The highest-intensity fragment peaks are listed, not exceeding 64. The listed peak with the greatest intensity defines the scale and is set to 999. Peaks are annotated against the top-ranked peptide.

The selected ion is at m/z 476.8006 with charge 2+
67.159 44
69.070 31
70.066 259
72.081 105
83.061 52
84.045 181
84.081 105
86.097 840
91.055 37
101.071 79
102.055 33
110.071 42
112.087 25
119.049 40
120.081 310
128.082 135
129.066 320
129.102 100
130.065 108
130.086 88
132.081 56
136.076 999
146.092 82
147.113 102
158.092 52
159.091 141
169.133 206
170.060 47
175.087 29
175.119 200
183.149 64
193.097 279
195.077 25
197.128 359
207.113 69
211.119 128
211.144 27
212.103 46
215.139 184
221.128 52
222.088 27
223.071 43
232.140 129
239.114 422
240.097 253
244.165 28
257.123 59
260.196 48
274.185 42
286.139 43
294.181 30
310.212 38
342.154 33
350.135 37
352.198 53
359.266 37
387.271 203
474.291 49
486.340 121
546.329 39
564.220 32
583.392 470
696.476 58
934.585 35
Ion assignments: L/I immonium at 86.097, y5 at 583.392, b2-H2O at 239.114, P immonium at 70.066, b2-NH3 at 240.097, y3 at 387.271, y1 at 175.119, Q-NH3 immonium at 84.045, y4 at 486.340, V immonium at 72.081, a1 at 101.071, b2 at 257.123, y6 at 696.476, b3-H2O at 352.198, y1-NH3 at 158.092, y2 at 274.185, IPV internal at 310.212, R-NH3 immonium at 112.087
Candidates, best first:
1. QQIPVLVR, almost certain
Calculated monoisotopic mass: 951.5866 Da; Bond coverage: 6 of 7; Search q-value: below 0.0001; Source protein: Uncharacterized protein (BG04_869, A0A0B6ATW5); Protein positions: 180-187

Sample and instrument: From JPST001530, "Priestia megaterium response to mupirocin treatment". The origin of the sample is Priestia megaterium NBRC 15308 = ATCC 14581. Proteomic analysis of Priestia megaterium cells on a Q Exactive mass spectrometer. Sample conditions: strain: NBRC 15308 (ATCC 14581). Proteins were proteolysed with trypsin. Instrument: Q Exactive.